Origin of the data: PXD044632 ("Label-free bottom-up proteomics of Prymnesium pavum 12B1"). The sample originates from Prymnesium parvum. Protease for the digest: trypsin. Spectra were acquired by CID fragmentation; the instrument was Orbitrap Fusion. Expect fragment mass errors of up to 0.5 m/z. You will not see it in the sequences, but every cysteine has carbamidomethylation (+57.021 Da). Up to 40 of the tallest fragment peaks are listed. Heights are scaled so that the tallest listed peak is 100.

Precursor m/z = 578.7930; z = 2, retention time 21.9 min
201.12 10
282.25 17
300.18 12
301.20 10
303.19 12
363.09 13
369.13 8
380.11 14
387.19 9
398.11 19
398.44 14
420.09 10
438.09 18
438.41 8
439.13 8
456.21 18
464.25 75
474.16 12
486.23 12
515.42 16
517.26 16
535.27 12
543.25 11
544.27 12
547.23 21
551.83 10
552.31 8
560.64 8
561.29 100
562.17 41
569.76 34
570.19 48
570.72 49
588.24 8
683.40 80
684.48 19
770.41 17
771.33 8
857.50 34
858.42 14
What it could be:
#1 EAVSSPPAEAAK, 0.90
Mods: none; Precursor mass error: -4.9 ppm; Matched intensity: 42%; Protein: Uncharacterized protein (AB1Y20_020023, A0AB34JWE0); Residues: 1294-1305; Protein's organism: Prymnesium parvum; Neutral mass: 1155.571 Da
Fragment annotation: 201.12 -> b2; 282.25 -> b3-H2O; 300.18 -> b3; 369.13 -> b4-H2O; 387.19 -> b4; 456.21 -> b5-H2O; 474.16 -> b5; 543.25 -> a6; 570.19 -> p-H2O(2+); 570.72 -> p-NH3(2+); 683.40 -> y7; 684.48 -> y7 iso1; 770.41 -> y8; 771.33 -> y8 iso1; 857.50 -> y9; 858.42 -> y9 iso1